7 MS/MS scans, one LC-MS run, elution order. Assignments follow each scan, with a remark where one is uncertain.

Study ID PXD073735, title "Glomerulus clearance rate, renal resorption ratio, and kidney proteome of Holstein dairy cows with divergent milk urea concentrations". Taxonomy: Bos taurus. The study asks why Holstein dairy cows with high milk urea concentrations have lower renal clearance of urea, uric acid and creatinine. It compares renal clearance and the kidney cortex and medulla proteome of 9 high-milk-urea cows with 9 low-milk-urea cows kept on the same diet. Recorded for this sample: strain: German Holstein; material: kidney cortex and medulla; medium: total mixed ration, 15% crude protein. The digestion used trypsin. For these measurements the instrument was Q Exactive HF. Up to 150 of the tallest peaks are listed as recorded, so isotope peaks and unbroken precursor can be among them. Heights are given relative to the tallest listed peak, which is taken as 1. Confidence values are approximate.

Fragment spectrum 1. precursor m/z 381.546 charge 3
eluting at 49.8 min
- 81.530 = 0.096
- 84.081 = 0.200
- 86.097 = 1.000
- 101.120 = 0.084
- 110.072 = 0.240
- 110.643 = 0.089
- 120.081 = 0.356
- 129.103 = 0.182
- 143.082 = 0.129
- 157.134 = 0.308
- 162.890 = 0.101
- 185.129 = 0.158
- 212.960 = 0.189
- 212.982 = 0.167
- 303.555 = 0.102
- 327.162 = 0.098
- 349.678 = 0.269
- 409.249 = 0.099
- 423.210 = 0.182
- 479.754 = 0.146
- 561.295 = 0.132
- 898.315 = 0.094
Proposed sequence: LALFHVEQ[+0.9840]GK
Match probability: 75%
Labelled peaks: {"84.081": "Imm-K-NH3", "86.097": "Imm-L/I", "110.072": "Imm-H", "120.081": "Imm-F", "129.103": "y1-H2O", "157.134": "a2", "185.129": "b2", "349.678": "y6^2+", "423.210": "y7^2+", "479.754": "y8^2+", "561.295": "y5"}

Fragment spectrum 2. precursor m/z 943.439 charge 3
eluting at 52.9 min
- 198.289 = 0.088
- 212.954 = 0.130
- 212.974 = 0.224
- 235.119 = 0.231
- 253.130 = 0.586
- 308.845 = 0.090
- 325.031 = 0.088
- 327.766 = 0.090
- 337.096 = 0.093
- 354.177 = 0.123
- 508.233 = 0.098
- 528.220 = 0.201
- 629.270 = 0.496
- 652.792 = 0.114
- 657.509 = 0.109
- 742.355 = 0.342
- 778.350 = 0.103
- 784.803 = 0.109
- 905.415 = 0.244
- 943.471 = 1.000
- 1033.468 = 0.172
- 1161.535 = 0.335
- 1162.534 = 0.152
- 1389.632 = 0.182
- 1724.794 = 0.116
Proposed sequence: MTTASSPHNPQSTVDLGAQYITC[+71.0371]TPH
Match probability: 90%
Protein's organism: Bos taurus | Order not shown by the fragments: M1-V14, D15-L16, P25-H26
Labelled peaks: {"235.119": "y2-H2O", "253.130": "y2", "354.177": "y3", "508.233": "y8-H2O^2+", "528.220": "y4", "629.270": "y5", "742.355": "y6", "905.415": "y7", "1033.468": "y8", "1161.535": "y10", "1162.534": "y10 13C", "1389.632": "y12", "1724.794": "b17"}

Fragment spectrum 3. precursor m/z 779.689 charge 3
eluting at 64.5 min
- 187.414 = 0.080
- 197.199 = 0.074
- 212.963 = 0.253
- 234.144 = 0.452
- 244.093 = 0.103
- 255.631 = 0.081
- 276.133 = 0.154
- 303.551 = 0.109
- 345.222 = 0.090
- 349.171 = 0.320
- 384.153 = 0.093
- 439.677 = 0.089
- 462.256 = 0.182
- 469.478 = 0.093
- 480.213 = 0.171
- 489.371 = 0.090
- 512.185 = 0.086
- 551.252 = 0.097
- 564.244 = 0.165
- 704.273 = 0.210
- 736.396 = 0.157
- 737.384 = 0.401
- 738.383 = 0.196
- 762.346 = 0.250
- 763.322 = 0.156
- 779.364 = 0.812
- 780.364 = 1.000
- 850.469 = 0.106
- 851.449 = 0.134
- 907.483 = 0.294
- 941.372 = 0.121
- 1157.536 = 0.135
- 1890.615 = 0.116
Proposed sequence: ATNYNPSSESTDYGIFQIN[+0.9840]SK
Match probability: 90%
Order not shown by the fragments: A1-N5, P6-Y13, F16-Q17, S20-K21
Labelled peaks: {"234.144": "y2", "349.171": "y3", "462.256": "y4", "564.244": "b5", "737.384": "y6", "738.383": "y6 13C", "850.469": "y7", "907.483": "y8"}

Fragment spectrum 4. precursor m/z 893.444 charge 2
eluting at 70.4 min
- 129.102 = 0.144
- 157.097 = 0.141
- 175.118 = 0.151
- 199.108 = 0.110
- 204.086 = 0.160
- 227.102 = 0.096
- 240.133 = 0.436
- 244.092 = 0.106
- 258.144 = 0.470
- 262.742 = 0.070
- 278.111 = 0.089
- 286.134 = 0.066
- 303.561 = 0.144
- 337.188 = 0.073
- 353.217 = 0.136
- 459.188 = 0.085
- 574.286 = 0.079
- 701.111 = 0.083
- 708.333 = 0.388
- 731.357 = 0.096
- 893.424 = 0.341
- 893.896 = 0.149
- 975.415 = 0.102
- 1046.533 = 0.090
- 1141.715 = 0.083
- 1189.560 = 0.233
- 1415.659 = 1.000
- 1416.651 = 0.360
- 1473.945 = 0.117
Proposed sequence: GVTLPETIEDAEN[+0.9840]LQR
Match probability: 50%
Close rivals: GVTLPETIEDAENLQ[+0.9840]R - 35%
Protein's organism: Bos taurus
Labelled peaks under the best match: {"129.102": "a2", "157.097": "b2", "175.118": "y1", "199.108": "internal PE-CO", "227.102": "internal PE", "240.133": "b3-H2O", "258.144": "b3", "353.217": "b4-H2O", "708.333": "y12^2+", "731.357": "y6", "1189.560": "y10", "1415.659": "y12", "1416.651": "y12 13C"}

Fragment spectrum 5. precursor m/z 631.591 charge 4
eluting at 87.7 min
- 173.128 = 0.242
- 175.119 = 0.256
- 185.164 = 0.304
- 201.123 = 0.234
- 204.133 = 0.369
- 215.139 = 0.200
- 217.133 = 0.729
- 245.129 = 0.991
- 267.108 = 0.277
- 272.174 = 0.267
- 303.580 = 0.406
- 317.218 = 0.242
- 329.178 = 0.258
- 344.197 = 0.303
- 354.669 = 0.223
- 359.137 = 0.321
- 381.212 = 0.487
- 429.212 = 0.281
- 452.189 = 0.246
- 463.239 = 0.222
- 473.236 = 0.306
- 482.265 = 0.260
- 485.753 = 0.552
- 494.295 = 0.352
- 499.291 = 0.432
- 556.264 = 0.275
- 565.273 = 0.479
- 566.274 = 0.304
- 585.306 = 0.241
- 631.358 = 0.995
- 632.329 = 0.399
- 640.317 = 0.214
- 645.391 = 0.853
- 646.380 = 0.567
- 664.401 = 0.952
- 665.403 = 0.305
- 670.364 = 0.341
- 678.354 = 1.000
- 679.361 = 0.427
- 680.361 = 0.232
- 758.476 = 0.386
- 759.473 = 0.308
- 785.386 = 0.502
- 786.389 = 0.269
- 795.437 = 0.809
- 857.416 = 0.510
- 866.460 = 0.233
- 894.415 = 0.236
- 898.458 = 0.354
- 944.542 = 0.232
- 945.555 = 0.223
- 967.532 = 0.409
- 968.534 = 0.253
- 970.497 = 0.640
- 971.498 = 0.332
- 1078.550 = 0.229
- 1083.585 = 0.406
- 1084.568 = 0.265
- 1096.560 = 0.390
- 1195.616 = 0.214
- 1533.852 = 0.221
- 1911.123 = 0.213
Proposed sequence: KLEQPM[+15.9949]NLIPFVETAMGLLSFK isolated at M+1
Match probability: 95%
Order not shown by the fragments: K1-Q4, P5-N7, P10-V12, T14-A15, G17-L18, S20-K22
Labelled peaks: {"344.197": "internal PFV", "359.137": "internal PM[+15.9949]N", "381.212": "y3", "429.212": "b7^2+", "473.236": "internal PFVE", "482.265": "b4-NH3", "485.753": "b8^2+", "494.295": "y4", "499.291": "b4", "585.306": "internal PM[+15.9949]NLI", "664.401": "y6", "665.403": "y6 13C", "795.437": "y7", "857.416": "b7", "967.532": "y9", "968.534": "y9 13C", "970.497": "b8", "971.498": "b8 13C", "1078.550": "y10-H2O", "1083.585": "b9", "1096.560": "y10"}

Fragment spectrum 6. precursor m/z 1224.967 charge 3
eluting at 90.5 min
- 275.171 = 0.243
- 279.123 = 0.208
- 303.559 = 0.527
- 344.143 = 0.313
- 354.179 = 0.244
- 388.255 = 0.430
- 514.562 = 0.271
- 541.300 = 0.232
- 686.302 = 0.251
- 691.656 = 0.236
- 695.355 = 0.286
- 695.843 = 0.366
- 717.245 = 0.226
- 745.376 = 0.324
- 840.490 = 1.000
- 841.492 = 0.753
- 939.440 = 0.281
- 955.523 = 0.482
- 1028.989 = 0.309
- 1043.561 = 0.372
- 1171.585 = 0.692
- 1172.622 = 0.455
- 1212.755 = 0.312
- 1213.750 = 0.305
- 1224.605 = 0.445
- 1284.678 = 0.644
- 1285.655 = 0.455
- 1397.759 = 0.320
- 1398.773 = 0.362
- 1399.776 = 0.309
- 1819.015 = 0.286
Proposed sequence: WLLENMDGAFLVVDEIVDGGVILESDPQQVIQK isolated at M+3
Match probability: 55%
Close rivals: WLLEN[+0.9840]MDGAFLVVDEIVDGGVILESDPQQVIQK isolated at M+2 - 5%
Labelled peaks under the best match: {"275.171": "y2", "344.143": "internal VDE", "354.179": "internal PQQ", "388.255": "y3", "840.490": "y7", "841.492": "y7 13C", "955.523": "y8", "1171.585": "y10", "1284.678": "y11", "1397.759": "y12", "1398.773": "y12 13C", "1399.776": "y12 13C2"}

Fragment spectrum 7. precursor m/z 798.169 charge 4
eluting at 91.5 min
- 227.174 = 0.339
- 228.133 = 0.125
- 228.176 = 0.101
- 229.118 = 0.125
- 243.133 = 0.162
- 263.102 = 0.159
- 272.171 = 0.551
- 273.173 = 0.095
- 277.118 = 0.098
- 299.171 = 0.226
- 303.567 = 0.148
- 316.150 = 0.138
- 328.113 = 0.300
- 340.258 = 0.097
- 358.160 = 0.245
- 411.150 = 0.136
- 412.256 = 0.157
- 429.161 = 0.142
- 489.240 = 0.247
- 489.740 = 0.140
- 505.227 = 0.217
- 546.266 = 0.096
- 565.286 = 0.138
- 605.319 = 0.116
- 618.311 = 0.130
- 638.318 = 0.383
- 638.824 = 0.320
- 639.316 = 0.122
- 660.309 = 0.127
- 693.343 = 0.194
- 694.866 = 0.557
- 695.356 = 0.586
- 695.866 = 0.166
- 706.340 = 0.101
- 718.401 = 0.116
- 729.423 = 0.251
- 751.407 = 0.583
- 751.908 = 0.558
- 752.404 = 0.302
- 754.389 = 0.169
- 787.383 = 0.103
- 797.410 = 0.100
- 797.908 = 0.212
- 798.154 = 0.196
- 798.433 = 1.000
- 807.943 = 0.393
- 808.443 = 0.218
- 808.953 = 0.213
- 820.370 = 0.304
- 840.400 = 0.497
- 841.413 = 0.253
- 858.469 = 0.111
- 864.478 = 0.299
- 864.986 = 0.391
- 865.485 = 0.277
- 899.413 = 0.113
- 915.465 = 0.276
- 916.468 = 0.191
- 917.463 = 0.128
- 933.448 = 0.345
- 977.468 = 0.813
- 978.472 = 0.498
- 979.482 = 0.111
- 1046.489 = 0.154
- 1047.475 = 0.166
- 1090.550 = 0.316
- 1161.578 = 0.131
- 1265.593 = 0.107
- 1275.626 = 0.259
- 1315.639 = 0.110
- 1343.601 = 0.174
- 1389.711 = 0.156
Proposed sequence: IEDFLSDLPDDTVLLLLNAIHFQGFWR isolated at M+2
Match probability: 99%
Protein's organism: Bos taurus | Order not shown by the fragments: I1-E2, S6-D7, P9-V13, G24-R27
Labelled peaks: {"227.174": "internal LL", "228.133": "internal LN", "228.176": "internal LL 13C", "229.118": "internal DL", "243.133": "b2", "263.102": "internal DF", "299.171": "internal LNA", "316.150": "internal LSD", "328.113": "internal PDD", "340.258": "internal LLL", "358.160": "b3", "412.256": "internal LLNA", "429.161": "internal PDDT", "489.240": "y7^2+", "489.740": "y7^2+ 13C", "505.227": "b4", "565.286": "y4", "618.311": "b5", "638.318": "y10^2+", "638.824": "y10^2+ 13C", "693.343": "y5", "694.866": "y11^2+", "751.407": "y12^2+", "751.908": "y12^2+ 13C", "752.404": "y12^2+ 13C2", "807.943": "y13^2+", "808.443": "y13^2+ 13C", "820.370": "b7", "840.400": "y6", "864.478": "y14^2+", "864.986": "y14^2+ 13C", "865.485": "y14^2+ 13C2", "933.448": "b8", "977.468": "y7", "978.472": "y7 13C", "979.482": "y7 13C2", "1090.550": "y8", "1161.578": "y9", "1275.626": "y10", "1343.601": "b12-H2O"}